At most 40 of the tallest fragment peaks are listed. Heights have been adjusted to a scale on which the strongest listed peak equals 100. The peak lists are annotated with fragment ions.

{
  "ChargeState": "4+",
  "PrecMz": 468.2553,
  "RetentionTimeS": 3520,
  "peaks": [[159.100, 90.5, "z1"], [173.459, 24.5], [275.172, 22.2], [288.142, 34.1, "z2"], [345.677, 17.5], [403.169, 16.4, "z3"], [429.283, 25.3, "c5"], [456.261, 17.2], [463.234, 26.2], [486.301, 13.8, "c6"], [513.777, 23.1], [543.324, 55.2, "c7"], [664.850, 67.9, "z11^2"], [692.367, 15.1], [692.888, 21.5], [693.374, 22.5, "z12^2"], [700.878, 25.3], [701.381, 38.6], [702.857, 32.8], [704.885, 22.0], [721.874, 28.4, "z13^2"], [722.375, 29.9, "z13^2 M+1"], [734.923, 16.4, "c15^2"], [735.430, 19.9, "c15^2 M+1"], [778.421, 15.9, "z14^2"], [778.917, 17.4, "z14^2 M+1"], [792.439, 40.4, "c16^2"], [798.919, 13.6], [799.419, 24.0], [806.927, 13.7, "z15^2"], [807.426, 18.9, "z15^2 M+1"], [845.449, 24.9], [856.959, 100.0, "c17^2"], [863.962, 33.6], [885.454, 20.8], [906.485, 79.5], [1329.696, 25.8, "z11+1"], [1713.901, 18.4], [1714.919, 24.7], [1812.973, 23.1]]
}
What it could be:
  AGLGLGGRPPPQPPRDER (prob. 0.90)
Mods: none | Molecular formula: C80H132N28O24 | Precursor error: -2.6 ppm | Matched intensity: 54% | Backbone bonds with an ion: 8 of 17 | Precursor neutral mass: 1868.992 Da

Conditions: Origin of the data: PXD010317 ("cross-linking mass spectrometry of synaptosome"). The sample is from Mus musculus. Conditions of this sample: run type: fraction series; strain: C57BL/6; material: hippocampus; extract: synaptosome fraction; treatment: DSSO cross-linking; fraction: SCX fraction 18. Enzymatic digestion was performed using trypsin. MS2 spectra: ETD, acquired on LTQ Orbitrap Elite.